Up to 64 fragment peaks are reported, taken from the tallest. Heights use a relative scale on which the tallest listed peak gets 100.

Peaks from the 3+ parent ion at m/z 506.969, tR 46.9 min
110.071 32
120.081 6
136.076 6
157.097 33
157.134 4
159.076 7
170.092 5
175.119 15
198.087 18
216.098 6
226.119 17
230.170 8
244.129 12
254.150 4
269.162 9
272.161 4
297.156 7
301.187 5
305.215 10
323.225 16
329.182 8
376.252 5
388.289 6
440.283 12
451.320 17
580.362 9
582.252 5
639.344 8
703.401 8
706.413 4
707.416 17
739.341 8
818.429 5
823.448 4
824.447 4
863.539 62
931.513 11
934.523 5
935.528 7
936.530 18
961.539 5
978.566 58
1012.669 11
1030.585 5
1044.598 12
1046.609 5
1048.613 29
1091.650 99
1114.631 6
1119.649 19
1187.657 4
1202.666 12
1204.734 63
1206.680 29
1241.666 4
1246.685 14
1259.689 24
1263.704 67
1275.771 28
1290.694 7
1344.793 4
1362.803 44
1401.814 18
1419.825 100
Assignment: VGSALLDAANK[+304.2071]R (99%)
Molecular formula: C59[13C]7H116N18[15N]2O20; Monoisotopic mass: 1517.8850 Da; Intensity explained: 56%; From protein: Cadherin EGF LAG seven-pass G-type receptor 2 (Celsr2, Q9QYP2); Position in protein: 1336-1347; Organism: Rattus norvegicus; Measured neutral mass: 1517.885 Da; Order not fixed by the main ion series: A8-K11
Peak annotations:
1419.825 y11+
1091.650 y7+
1204.734 y8+
863.539 y5+
978.566 y6+
1362.803 y10+
157.097 b2+
1275.771 y9+
198.087 internal-GSA-H2O
1401.814 y11-H2O+
226.119 b3-H2O+
175.119 y1+
244.129 b3+
305.215 cleaved tag
329.182 internal-GSAL
297.156 b4-H2O+
159.076 internal-SA
216.098 internal-GSA
961.539 y6-NH3+
272.161 internal-SAL
1344.793 b11+
254.150 internal-SAL-H2O

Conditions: Sample species: Rattus norvegicus. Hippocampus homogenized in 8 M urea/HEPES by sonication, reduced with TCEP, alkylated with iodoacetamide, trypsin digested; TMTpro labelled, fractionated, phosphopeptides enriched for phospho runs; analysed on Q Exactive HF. Sample details: material: hippocampus; time: young adult (8 weeks old at start); tmt mix: ethanol gavage and water gavage rats; fraction: 4. The sample was digested using trypsin. Mass spectrometer used: Q Exactive HF.